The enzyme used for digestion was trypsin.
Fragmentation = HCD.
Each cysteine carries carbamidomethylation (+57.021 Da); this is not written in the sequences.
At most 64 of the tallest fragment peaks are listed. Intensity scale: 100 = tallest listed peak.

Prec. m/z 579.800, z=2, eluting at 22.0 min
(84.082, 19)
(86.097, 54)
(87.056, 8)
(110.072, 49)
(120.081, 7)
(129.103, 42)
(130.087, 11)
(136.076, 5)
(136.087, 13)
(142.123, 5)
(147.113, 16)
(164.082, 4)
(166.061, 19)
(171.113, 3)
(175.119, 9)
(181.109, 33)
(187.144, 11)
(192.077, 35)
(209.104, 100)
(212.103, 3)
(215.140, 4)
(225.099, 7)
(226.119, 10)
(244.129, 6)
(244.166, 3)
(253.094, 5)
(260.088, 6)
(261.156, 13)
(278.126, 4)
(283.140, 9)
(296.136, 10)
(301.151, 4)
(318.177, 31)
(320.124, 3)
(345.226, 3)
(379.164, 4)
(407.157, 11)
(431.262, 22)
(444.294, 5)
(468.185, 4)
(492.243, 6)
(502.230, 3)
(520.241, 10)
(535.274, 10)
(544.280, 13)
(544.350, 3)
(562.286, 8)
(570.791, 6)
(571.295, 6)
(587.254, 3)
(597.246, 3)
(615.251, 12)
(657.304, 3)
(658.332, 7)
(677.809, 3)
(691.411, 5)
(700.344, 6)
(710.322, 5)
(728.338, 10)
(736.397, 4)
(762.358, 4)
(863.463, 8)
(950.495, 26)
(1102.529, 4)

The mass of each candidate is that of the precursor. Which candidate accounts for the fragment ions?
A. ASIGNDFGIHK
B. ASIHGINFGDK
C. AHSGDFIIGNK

C - AHSGDFIIGNK. Ion types: b and y; matched: 2 for A, 2 for B and 14 for C.

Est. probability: 0.99
Fragment ions:
m/z 209.10: b2
m/z 86.10: imm L/I
m/z 110.07: imm H
m/z 129.10: y1-18
m/z 181.11: a2
m/z 318.18: y3
m/z 950.50: y9
m/z 431.26: y4
m/z 84.08: imm K-17
m/z 147.11: y1
m/z 261.16: y2
m/z 544.28: y10(2+)
m/z 615.25: b6
m/z 130.09: y1-17
m/z 407.16: internal SGDF
m/z 728.34: b7
m/z 296.14: b3
m/z 535.27: y10-18(2+)
m/z 87.06: imm N
m/z 863.46: y8
m/z 120.08: imm F
m/z 225.10: internal HS
m/z 260.09: internal SGD
m/z 571.30: parent-18(2+) 13C
m/z 570.79: parent-18(2+)
m/z 700.34: a7
m/z 244.13: y2-17
m/z 691.41: y6
m/z 710.32: b7-18
m/z 278.13: b3-18
m/z 468.19: b5
m/z 301.15: y3-17
m/z 587.25: a6
m/z 171.11: internal IG
m/z 320.12: internal GDF
m/z 544.35: y5
m/z 597.25: b6-18